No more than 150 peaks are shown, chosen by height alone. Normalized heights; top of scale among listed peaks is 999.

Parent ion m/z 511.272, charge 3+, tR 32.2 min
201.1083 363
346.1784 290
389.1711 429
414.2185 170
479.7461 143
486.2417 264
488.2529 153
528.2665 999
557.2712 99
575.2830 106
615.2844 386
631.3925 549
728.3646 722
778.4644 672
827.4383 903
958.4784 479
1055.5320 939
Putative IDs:
1. YSLIPMVIEHSSR	secure
Chemical formula: C68H110N18O20S; Monoisotopic mass: 1530.7864 Da; Matched intensity: 69%; Bond coverage: 6 of 12; Cleavage: one end was not made by the enzyme
Fragment ions:
486.2417  y4
615.2844  y5
728.3646  y6
827.4383  y7
414.2185  y7^2
958.4784  y8
479.7461  y8^2
1055.5320  y9
528.2665  y9^2
346.1784  b3-H2O

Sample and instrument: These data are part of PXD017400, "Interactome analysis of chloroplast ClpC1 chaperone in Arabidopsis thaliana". Source species: Arabidopsis thaliana. Recorded for this sample: material: rosette leaf, StrepTactin affinity eluate. The sample was digested using trypsin. Instrument for these spectra: Q Exactive.